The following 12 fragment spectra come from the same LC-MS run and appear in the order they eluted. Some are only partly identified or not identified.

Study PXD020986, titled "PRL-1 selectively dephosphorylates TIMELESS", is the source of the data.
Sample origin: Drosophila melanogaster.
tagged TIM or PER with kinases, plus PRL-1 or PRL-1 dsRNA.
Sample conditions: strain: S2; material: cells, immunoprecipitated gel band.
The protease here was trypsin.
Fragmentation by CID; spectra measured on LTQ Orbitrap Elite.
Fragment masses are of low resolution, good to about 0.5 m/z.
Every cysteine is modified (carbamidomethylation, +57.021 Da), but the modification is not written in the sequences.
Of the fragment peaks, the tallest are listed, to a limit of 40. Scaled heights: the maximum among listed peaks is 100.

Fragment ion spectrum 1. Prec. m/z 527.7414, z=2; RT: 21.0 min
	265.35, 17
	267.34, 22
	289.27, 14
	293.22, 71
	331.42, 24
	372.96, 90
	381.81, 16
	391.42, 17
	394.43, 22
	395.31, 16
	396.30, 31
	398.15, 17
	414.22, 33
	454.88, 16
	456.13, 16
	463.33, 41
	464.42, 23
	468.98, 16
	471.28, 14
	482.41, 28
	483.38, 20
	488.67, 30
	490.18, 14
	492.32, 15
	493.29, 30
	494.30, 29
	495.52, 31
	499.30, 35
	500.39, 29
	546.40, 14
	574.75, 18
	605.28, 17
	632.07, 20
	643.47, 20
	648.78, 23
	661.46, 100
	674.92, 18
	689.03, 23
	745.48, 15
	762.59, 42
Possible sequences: {"YETPASGSSR": 0.90}
Bond coverage: 3 of 9 | Protein: LD23810p (CG9346, Q7K0X5)
Assignments: a2+ = 265.35; b2+ = 293.22; y7++ or y3-H2O+ = 331.42; y8++ = 381.81; b3+ = 394.43; a4+ = 463.33; y5+ = 493.29; y6-H2O+ = 546.40; y7-H2O+ = 643.47; y7+ = 661.46; y8-NH3+ = 745.48; y8+ = 762.59

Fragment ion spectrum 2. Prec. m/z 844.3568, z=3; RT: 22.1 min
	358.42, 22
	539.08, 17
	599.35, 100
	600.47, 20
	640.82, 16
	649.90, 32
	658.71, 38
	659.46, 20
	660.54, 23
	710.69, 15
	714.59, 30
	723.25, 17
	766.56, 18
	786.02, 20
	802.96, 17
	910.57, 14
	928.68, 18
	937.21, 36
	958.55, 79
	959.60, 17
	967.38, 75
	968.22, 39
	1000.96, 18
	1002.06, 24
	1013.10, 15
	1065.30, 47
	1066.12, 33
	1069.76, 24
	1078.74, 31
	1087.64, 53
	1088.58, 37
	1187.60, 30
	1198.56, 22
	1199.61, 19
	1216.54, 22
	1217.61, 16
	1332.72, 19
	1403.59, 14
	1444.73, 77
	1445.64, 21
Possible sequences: {"ASEDKKPSENNDEEDEDGPSPNK": 0.99}
Bond coverage: 8 of 22
Assignments: y3+ = 358.42; y6+ = 599.35; y6+ isotope = 600.47; b12++ = 658.71; b6+ = 659.46; y19+++ = 710.69; b13++ or y13++ = 723.25; y17++ = 937.21; y9+ = 958.55; y9+ isotope = 959.60; b17++ = 967.38; y18++ = 1000.96; y19++ = 1065.30; b20-H2O++ = 1078.74; y10+ or b20++ = 1087.64; y11-H2O+ = 1198.56; y11-H2O+ isotope = 1199.61; y11+ = 1216.54; y11+ isotope = 1217.61; b13+ = 1444.73

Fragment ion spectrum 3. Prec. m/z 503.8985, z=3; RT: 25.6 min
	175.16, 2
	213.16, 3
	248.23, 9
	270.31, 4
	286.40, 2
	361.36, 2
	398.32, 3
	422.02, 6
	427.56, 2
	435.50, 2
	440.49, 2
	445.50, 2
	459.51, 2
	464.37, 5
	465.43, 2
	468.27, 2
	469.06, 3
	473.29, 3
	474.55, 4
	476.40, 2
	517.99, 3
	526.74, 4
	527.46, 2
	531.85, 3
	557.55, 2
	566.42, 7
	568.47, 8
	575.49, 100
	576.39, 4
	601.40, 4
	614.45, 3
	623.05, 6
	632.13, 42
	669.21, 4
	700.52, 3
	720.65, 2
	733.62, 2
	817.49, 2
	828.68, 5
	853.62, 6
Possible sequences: {"SCLPSHQVHSSDR": 0.99}
Bond coverage: 6 of 12 | Protein: SD02860p (teq, Q960G6)
Assignments: b2+ = 248.23; b3+ = 361.36; y4+ = 464.37; y4+ isotope = 465.43; y10++ = 575.49; y5+ = 601.40; y11++ = 632.13; y6+ = 700.52; y7+ = 828.68

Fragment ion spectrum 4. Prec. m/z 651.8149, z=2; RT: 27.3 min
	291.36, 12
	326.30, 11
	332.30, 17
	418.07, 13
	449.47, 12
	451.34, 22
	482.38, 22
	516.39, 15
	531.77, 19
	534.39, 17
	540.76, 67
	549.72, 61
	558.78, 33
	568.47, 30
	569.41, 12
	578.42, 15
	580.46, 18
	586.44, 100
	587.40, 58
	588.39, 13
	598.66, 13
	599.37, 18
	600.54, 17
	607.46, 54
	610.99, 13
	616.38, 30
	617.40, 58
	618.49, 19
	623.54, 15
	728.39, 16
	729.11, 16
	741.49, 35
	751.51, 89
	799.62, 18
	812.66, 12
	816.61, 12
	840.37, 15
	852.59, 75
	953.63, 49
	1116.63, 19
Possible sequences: {"SVYTTTPASM(ox)TK": 0.90}
Bond coverage: 5 of 11
Assignments: b3-H2O+ = 332.30; b4+ = 451.34; y4+ = 482.38; b5-H2O+ = 534.39; y10++ = 558.78; y7+ = 751.51; y8+ = 852.59; y9+ = 953.63; y10+ = 1116.63

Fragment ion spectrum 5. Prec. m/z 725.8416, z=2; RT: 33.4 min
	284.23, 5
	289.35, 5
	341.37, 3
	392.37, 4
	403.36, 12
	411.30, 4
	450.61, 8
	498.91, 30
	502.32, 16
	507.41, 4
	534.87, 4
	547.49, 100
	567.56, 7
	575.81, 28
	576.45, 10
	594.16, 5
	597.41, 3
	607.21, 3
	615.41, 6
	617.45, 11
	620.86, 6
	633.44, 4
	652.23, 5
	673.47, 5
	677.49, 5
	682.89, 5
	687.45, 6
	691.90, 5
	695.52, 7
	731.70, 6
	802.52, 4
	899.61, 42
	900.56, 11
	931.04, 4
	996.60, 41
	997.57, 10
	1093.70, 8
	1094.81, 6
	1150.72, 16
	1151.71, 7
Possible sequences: {"WNGPPPANDVNNR": 0.99}
Bond coverage: 9 of 12
Assignments: b2-NH3+ = 284.23; y2+ = 289.35; b3-NH3+ = 341.37; y3+ = 403.36; y8++ = 450.61; y9++ = 498.91; y4+ = 502.32; y10++ = 547.49; y11++ = 575.81; y5+ = 617.45; y7+ = 802.52; y8+ = 899.61; y8+ isotope = 900.56; y9+ = 996.60; y9+ isotope = 997.57; y10+ = 1093.70; y10+ isotope = 1094.81; y11+ = 1150.72; y11+ isotope = 1151.71

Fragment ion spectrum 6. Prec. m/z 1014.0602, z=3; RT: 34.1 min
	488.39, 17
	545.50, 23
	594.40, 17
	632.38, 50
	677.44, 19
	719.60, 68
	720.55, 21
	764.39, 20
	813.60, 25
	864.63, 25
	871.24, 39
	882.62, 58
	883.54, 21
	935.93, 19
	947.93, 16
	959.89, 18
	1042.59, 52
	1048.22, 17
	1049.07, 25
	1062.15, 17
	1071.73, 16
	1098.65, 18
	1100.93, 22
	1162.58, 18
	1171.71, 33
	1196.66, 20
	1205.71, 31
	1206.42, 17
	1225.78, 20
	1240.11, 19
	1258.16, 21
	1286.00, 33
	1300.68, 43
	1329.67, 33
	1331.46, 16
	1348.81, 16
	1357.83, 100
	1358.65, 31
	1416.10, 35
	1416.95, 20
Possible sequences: {"YYGSGGEQSEHSEDVDEECYSSGGGGAAR": 0.90}
Bond coverage: 12 of 28 | Protein: LP18708p (nocte, Q9W2U7)
Assignments: y6+ = 488.39; y7+ = 545.50; y8+ = 632.38; y9+ = 719.60; y9+ isotope = 720.55; b15++ = 813.60; y10-H2O+ = 864.63; b16++ = 871.24; y10+ = 882.62; y10+ isotope = 883.54; y28+++ = 959.89; y11+ = 1042.59; y12+ = 1171.71; y25++ = 1286.00; y13+ = 1300.68; y27-H2O++ = 1348.81; y27++ = 1357.83

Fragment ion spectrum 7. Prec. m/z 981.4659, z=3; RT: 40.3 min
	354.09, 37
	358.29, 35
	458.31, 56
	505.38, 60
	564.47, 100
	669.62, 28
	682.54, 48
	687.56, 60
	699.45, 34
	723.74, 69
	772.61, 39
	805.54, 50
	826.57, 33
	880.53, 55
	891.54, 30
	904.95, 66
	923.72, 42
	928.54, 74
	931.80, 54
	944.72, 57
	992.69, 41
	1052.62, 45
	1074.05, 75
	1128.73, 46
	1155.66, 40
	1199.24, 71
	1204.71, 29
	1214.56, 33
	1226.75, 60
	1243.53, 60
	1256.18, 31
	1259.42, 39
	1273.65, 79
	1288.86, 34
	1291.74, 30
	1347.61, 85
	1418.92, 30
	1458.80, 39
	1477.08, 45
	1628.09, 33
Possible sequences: {"GAAGSAGGAVGTGGVGSGGAGVAGGGGSGTGVAGTPEGR": 0.60}
Assignments: y4+ = 458.31; y7-H2O+ = 669.62; y7+ = 687.56; b10+ = 699.45; y19++ = 772.61; y10+ = 944.72; b32++ = 1128.73; b17+ = 1214.56; b35++ = 1243.53

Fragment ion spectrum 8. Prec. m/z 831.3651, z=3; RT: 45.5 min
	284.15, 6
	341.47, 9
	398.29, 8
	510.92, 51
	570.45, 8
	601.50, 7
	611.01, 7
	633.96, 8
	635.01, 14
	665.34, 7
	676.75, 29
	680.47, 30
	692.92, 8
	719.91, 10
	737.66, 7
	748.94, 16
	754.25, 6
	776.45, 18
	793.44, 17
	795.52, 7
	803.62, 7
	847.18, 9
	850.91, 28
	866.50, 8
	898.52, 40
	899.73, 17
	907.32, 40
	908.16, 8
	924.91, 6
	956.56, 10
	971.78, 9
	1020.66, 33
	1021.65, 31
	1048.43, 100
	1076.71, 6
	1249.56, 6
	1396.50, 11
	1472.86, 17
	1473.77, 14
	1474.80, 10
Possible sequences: {"GEPNPGQIYDNTGEPGEDGYTGPK": 0.90}
Bond coverage: 8 of 23
Assignments: b3+ = 284.15; b4+ = 398.29; y10++ = 510.92; b12-H2O++ = 635.01; b7+ = 680.47; y7+ = 737.66; b8-NH3+ or b15-H2O++ = 776.45; b8+ = 793.44; y8+ = 866.50; y17++ = 907.32; b9+ = 956.56; y10+ = 1020.66; y20++ = 1048.43; b14+ = 1472.86; b14+ isotope = 1473.77

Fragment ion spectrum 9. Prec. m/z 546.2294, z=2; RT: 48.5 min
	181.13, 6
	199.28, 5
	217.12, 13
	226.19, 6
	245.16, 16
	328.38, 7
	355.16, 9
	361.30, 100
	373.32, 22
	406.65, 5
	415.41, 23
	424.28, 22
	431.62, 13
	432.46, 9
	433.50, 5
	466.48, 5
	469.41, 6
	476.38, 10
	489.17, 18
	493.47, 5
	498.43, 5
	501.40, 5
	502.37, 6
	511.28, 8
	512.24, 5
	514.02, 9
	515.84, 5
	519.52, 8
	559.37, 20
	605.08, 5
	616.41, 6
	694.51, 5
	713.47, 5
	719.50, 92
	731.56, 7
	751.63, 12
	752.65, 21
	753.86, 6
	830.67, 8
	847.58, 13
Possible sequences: {"DEQWGDWR": 0.99}
Bond coverage: 6 of 7 | Protein: Secretory 16, isoform I (Sec16, X2JEM2)
Assignments: a2+ = 217.12; b2+ = 245.16; b3-H2O+ = 355.16; y2+ = 361.30; b3+ = 373.32; y6-H2O++ = 415.41; y6++ = 424.28; y3+ = 476.38; y7++ = 489.17; b4+ = 559.37; b5+ = 616.41; b6-H2O+ = 713.47; y5+ = 719.50; b6+ = 731.56; y6+ = 847.58

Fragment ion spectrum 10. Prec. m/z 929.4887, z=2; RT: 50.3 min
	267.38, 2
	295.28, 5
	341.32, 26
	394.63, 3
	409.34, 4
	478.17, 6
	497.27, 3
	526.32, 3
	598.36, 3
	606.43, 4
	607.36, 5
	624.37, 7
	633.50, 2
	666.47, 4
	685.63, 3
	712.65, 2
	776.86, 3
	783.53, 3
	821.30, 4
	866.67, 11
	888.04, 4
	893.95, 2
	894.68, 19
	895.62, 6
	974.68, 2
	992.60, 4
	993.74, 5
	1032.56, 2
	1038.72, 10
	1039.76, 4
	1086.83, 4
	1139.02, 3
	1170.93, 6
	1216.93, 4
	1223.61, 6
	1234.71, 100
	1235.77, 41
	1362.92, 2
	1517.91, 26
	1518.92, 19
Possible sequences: {"FFNSKPVTAPAELDPPK": 0.90}
Bond coverage: 7 of 16 | Protein: Period circadian protein (per, P07663)
Assignments: a2+ = 267.38; b2+ = 295.28; y3+ = 341.32; b3+ = 409.34; b5-H2O+ = 606.43; b5-NH3+ = 607.36; b5+ = 624.37; y8+ = 866.67; b9-H2O+ = 974.68; b9+ = 992.60; y10+ = 1038.72; y10+ isotope = 1039.76; y12+ = 1234.71; y12+ isotope = 1235.77; y13+ = 1362.92; b14+ = 1517.91; b14+ isotope = 1518.92

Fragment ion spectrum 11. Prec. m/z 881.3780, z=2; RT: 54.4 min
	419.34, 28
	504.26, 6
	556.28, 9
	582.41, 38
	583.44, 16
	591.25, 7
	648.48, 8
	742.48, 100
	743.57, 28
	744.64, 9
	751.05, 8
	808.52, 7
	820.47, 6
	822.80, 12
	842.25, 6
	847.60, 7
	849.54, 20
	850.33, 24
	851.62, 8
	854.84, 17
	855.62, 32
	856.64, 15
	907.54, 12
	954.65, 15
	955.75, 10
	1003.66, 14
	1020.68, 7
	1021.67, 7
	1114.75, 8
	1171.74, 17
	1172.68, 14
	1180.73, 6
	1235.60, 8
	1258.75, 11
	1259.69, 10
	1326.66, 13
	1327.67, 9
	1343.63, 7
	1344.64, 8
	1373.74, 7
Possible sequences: {"TCQNSGCVICYPFR": 0.99}
Bond coverage: 9 of 13 | Protein: histone acetyltransferase (nej, M9MS40)
Assignments: y3+ = 419.34; b4+ = 504.26; y4+ = 582.41; y4+ isotope = 583.44; b5+ = 591.25; b6+ = 648.48; y5+ = 742.48; y5+ isotope = 743.57; y12++ = 751.05; b7+ = 808.52; y6+ = 855.62; y6+ isotope = 856.64; b8+ = 907.54; y7+ = 954.65; y7+ isotope = 955.75; b9+ = 1020.68; y8+ = 1114.75; y9+ = 1171.74; y9+ isotope = 1172.68; b10+ = 1180.73; y10+ = 1258.75; y10+ isotope = 1259.69; b11-NH3+ = 1326.66; b11-NH3+ isotope = 1327.67; b11+ = 1343.63

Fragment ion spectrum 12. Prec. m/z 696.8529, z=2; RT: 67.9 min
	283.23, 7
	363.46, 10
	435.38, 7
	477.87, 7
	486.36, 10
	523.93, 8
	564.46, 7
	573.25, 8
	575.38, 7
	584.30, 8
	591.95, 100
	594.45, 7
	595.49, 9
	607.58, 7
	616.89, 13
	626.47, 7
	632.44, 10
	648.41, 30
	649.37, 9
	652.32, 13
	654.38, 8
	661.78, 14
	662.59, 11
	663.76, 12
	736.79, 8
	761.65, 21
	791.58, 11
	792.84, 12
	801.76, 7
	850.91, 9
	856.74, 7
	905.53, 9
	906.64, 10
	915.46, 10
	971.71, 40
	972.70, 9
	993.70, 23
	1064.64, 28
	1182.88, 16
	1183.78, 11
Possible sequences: {"AASVASDLNEFLR": 0.90}
Bond coverage: 7 of 12 | Protein: Uncharacterized protein, isoform H (Dmel\CG7518, Q9VG05)
Assignments: y3+ = 435.38; y4+ = 564.46; b7-H2O+ = 584.30; y12++ = 661.78; y6+ = 791.58; y7+ = 906.64; y8+ = 993.70; y9+ = 1064.64